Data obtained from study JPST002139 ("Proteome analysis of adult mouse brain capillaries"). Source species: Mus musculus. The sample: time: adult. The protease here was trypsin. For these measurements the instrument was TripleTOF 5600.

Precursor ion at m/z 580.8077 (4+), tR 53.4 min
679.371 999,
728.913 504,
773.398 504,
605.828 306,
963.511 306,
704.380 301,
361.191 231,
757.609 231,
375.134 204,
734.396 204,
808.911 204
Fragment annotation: {"605.828": "y10^2", "679.371": "y11^2", "704.380": "b6", "728.913": "y12^2", "808.911": "y13^2"}
Ranking:
* TLRDAFC[Carbamidomethyl]VFEQNQGLPLRR, 0.60
Neutral mass: 2319.202 Da